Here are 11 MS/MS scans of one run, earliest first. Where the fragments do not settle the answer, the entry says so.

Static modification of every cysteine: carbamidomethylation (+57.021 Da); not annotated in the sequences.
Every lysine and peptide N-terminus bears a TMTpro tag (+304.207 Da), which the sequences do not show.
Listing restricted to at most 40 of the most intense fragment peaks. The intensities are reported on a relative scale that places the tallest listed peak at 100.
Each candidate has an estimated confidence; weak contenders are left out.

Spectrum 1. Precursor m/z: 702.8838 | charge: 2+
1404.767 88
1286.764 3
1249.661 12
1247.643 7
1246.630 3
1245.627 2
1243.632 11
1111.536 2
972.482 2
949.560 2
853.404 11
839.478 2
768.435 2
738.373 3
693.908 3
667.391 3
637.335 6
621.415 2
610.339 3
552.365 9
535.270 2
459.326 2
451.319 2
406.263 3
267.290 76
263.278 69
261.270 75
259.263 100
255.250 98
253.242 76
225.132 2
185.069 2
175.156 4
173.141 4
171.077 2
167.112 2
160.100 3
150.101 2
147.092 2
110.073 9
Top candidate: TCATDTK
How sure: 0.90
Theoretical neutral mass: 1403.7576 Da
Bonds covered: 6 of 6
Termini: one end was not made by the enzyme
Identified fragments: p+ at 1404.77 | b5+ at 853.40 | y2+ at 552.37 | b3+ at 637.34 | b4+ at 738.37 | y3+ at 667.39 | b1+ at 406.26 | y1+ at 451.32 | y5+ at 839.48 | y4+ at 768.44

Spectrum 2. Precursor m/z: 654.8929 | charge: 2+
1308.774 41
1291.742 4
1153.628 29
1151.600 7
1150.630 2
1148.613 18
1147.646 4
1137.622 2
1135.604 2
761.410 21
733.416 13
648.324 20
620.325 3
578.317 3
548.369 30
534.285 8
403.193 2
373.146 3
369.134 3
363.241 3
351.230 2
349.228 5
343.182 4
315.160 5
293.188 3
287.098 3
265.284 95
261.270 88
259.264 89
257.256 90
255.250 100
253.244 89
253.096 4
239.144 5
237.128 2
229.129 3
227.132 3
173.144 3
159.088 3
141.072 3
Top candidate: GGDNIPK
How sure: 0.35
Alternatives: something unlisted (confidence 0.65)
Identified fragments: p+ at 1308.77 | y2+ at 548.37 | b5+ at 761.41 | b4+ at 648.32 | a5+ at 733.42 | b3+ at 534.29

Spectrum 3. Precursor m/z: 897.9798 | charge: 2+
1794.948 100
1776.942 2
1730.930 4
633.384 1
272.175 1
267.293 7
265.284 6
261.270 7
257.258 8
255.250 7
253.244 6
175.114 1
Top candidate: SLQVASTATSSGEPR
How sure: 0.60
Alternatives: something unlisted (confidence 0.40)
Identified fragments: p+ at 1794.95 | b3+ at 633.38 | y2+ at 272.18

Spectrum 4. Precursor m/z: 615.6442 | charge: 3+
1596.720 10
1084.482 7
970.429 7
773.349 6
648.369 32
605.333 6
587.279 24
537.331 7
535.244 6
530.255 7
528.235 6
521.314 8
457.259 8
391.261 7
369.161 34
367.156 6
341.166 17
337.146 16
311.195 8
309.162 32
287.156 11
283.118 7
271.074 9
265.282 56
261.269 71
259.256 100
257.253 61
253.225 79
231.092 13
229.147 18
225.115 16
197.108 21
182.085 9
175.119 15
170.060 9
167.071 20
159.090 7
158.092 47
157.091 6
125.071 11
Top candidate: NTQINNT(-18.01)WGPEER
How sure: 0.85
Alternatives: something unlisted (confidence 0.15)
Theoretical neutral mass: 1843.9138 Da
Bonds covered: 7 of 12
Identified fragments: y1-NH3+ at 158.09 | b3+ at 648.37 | y5+ at 587.28 | y1+ at 175.12 | imm. W at 159.09 | a1+ at 391.26 | y9+ at 1084.48 | y8+ at 970.43 | y4+ at 530.26 | y6+ at 773.35

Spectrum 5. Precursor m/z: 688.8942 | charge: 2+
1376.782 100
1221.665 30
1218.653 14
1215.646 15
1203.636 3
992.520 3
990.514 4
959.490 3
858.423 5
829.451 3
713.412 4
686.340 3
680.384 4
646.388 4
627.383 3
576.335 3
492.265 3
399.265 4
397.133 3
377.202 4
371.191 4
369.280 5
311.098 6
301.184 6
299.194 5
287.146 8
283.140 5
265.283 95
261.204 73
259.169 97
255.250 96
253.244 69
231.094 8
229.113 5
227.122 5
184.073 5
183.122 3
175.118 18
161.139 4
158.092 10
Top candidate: INNTENLVR
How sure: 0.70
Alternatives: something unlisted (confidence 0.30)
Identified fragments: p+ at 1376.78 | y1+ at 175.12 | y1-NH3+ at 158.09 | b3+ at 646.39 | b6+ at 990.51 | p-NH3++ at 680.38 | y8+ at 959.49

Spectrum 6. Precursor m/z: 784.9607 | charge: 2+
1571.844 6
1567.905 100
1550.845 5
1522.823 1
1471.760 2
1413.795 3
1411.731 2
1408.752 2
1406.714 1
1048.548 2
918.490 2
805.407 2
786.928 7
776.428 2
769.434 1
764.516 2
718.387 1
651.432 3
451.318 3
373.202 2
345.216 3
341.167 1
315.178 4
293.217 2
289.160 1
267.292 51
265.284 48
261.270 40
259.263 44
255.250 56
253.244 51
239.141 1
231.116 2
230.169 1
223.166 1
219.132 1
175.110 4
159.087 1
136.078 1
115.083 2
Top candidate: AGNEELTVK
How sure: 0.25
Alternatives: something unlisted (confidence 0.75)
Identified fragments: y3+ at 651.43 | y1+ at 451.32 | b6+ at 918.49 | b5+ at 805.41 | y4+ at 764.52

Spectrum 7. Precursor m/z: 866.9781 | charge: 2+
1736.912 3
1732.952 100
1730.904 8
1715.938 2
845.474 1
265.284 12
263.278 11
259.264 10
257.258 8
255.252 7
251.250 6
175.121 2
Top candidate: GTNDTVIGGTLPQR
How sure: 0.60
Alternatives: something unlisted (confidence 0.40)
Identified fragments: p+ at 1732.95 | y1+ at 175.12

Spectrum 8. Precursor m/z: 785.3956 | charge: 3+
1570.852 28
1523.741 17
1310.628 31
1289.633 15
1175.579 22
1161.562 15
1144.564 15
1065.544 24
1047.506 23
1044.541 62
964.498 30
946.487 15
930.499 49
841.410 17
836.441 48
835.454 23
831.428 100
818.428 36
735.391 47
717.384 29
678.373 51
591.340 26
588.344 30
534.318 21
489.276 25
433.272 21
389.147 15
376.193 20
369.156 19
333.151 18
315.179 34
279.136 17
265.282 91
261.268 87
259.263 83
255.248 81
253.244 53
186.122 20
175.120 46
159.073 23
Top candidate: QTGSGTQTNMNVNEVISNR
How sure: 0.99
Theoretical neutral mass: 2353.1617 Da
Bonds covered: 17 of 18
Termini: one end was not made by the enzyme
Identified fragments: y7+ at 831.43 | y9+ at 1044.54 | b4+ at 678.37 | y8+ at 930.50 | b6+ at 836.44 | b5+ at 735.39 | y1+ at 175.12 | b6-H2O+ at 818.43 | b10+ at 1310.63 | y5+ at 588.34 | b7+ at 964.50 | y6+ at 717.38 | b3+ at 591.34 | y4+ at 489.28 | b8+ at 1065.54 | y10+ at 1175.58 | b1+ at 433.27 | b2+ at 534.32 | y3+ at 376.19 | b12+ at 1523.74 | b7-H2O+ at 946.49 | y11+ at 1289.63

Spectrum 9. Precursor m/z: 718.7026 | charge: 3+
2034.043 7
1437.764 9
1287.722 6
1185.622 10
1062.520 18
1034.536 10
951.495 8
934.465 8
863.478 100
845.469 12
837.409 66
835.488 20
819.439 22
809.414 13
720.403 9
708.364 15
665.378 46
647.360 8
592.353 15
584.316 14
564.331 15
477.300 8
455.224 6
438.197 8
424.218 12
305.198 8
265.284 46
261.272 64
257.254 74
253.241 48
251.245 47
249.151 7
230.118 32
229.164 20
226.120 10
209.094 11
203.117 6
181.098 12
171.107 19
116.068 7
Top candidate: TASTPTPPQTGGGLEPQPN
How sure: 0.90
Theoretical neutral mass: 2153.0925 Da
Bonds covered: 5 of 18
Termini: one end was not made by the enzyme
Identified fragments: b6+ at 863.48 | b4+ at 665.38 | a6+ at 835.49 | b3+ at 564.33 | b6-H2O+ at 845.47 | int(TPPQ) at 424.22 | y4-NH3+ at 438.20 | b2+ at 477.30 | y4+ at 455.22

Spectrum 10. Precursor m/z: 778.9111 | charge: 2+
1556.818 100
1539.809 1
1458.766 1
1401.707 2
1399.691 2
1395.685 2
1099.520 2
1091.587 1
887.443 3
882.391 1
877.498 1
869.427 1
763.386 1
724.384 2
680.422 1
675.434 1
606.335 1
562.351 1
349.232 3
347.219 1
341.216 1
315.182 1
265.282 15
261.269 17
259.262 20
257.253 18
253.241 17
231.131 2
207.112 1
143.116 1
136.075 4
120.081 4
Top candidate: SGLLSFEESQR
How sure: 0.40
Alternatives: something unlisted (confidence 0.60)
Identified fragments: p+ at 1556.82 | imm. F at 120.08 | y7+ at 882.39 | b3+ at 562.35 | b4+ at 675.43

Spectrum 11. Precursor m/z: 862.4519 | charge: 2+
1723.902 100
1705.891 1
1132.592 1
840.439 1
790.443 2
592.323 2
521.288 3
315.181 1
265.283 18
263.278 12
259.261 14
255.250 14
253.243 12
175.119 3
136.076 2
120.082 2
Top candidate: TDAPPECFLTLR
How sure: 0.80
Alternatives: something unlisted (confidence 0.20)
Identified fragments: p+ at 1723.90 | y1+ at 175.12 | b2+ at 521.29 | b3+ at 592.32 | imm. F at 120.08 | y9+ at 1132.59

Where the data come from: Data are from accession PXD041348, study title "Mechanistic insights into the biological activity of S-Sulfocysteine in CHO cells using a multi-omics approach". Taxonomy: Cricetulus griseus. Recorded for this sample: run type: fraction series; strain: CHO-K1 GS; material: cells; extract: tryptic peptides, high pH reversed-phase fraction; fraction: fraction 2. Protease used: trypsin. What were the spectra measured on? timsTOF Pro.